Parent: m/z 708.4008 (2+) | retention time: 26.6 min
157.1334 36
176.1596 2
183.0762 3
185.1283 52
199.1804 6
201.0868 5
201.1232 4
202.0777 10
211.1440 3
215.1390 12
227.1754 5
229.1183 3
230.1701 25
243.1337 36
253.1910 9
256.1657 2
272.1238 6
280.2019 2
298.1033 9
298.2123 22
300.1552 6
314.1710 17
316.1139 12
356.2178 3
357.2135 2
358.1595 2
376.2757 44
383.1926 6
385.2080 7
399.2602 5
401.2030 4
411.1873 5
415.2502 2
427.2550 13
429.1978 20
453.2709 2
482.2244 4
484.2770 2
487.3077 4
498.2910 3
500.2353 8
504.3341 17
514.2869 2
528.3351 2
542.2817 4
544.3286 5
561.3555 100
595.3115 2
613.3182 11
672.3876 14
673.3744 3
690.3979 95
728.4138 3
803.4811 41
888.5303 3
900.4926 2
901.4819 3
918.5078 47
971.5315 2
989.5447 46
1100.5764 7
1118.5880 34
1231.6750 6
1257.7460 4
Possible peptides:
  ALIEADIEGQK[TMT6plex]: 99%
PTMs: a TMT 6/10/11-plex tag on K11 | Calculated mass: 1414.7870 Da | Mass error: -0.0 ppm | Intensity explained: 90% | Neutral mass: 1414.787 Da
Annotation:
157.1334 36 a2
176.1596 2 none
183.0762 3 EA-H2O internal
185.1283 52 b2
199.1804 6 LI-CO internal
201.0868 5 EA internal
201.1232 4 DI-CO internal
202.0777 10 none
211.1440 3 none
215.1390 12 IE-CO internal
227.1754 5 LI internal
229.1183 3 DI internal
230.1701 25 tag ion
243.1337 36 IE internal
253.1910 9 none
256.1657 2 none
272.1238 6 none
280.2019 2 b3-H2O
298.1033 9 EAD-H2O internal
298.2123 22 b3
300.1552 6 ADI internal
314.1710 17 IEA internal
316.1139 12 EAD internal
356.2178 3 LIE internal
357.2135 2 none
358.1595 2 DIE internal
376.2757 44 y1
383.1926 6 none
385.2080 7 none
399.2602 5 a4
401.2030 4 none
411.1873 5 none
415.2502 2 none
427.2550 13 b4
429.1978 20 IEAD internal
453.2709 2 none
482.2244 4 none
484.2770 2 none
487.3077 4 y2-NH3
498.2910 3 b5
500.2353 8 none
504.3341 17 y2
514.2869 2 none
528.3351 2 none
542.2817 4 none
544.3286 5 y3-NH3
561.3555 100 y3
595.3115 2 b6-H2O
613.3182 11 b6
672.3876 14 y4-H2O
673.3744 3 y4-NH3
690.3979 95 y4
728.4138 3 none
803.4811 41 y5
888.5303 3 none
900.4926 2 y6-H2O
901.4819 3 y6-NH3
918.5078 47 y6
971.5315 2 y7-H2O
989.5447 46 y7
1100.5764 7 y8-H2O
1118.5880 34 y8
1231.6750 6 y9
1257.7460 4 none

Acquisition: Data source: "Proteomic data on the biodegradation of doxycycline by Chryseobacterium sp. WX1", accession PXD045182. The sample analysed here came from Chryseobacterium sp. P567. Digest: trypsin. The fragmentation method was HCD, and the measurements were made on Orbitrap Exploris 480.